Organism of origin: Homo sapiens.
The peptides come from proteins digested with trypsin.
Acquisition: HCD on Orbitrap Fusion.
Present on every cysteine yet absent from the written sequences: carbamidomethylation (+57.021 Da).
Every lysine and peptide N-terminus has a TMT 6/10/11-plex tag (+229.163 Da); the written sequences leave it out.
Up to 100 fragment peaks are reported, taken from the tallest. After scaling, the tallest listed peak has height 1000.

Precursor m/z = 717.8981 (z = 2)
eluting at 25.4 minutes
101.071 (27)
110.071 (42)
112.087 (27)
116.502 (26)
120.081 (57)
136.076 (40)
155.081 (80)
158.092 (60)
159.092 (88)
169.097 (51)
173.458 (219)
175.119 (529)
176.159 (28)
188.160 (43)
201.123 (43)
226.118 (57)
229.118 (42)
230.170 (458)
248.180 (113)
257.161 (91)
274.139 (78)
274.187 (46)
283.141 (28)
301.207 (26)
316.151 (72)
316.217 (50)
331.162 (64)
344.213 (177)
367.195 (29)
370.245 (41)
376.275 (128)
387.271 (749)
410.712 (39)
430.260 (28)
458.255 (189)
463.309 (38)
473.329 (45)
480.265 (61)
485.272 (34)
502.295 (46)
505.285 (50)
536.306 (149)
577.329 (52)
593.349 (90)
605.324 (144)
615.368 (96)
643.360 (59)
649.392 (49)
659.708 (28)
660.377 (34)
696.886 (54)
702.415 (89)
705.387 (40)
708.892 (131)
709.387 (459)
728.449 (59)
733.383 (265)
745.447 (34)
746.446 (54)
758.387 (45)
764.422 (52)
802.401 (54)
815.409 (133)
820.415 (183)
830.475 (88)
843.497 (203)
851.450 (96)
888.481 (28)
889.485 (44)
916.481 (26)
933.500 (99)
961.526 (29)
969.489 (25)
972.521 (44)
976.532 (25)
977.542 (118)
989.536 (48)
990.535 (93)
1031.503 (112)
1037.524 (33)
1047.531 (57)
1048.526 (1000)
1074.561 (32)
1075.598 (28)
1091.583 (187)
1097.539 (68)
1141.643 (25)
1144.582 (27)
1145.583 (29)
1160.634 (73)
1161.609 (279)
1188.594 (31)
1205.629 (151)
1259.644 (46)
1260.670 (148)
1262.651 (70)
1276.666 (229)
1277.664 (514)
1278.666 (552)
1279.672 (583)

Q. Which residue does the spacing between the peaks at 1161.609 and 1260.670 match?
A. They sit 99.061 apart, and that matches valine (V) (residue mass 99.068).

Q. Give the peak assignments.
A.
175.119 y1 +R
274.187 y2 +V
387.271 y3 +L
502.295 y4 +D
702.415 y6 +SL
830.475 y7 +Q
977.542 y8 +F
1091.583 y9 +N
344.213 b1 +N
458.255 b2 +N
605.324 b3 +F
733.383 b4 +Q
820.415 b5 +S
933.500 b6 +L
1048.526 b7 +D
1161.609 b8 +L
1260.670 b9 +V
158.092 y1-17
257.161 y2-17
370.245 y3-17
485.272 y4-17
480.265 y8-18^2
1074.561 y9-17
802.401 b5-18
1031.503 b7-17
1144.582 b8-17
316.217 a1
430.260 a2
577.329 a3
705.387 a4
708.892 p-18^2
709.387 p-17^2
201.123 SL internal
229.118 LD internal
316.151 SLD internal
101.071 immonium Q
112.087 immonium R-17
120.081 immonium F
230.170 whole tag
1145.583 b8-17 13C

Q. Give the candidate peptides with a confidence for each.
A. NNFQSLDLVR [very high]

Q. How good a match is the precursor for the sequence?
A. Calculation gives m/z 717.8988, hence an error of -0.9 ppm.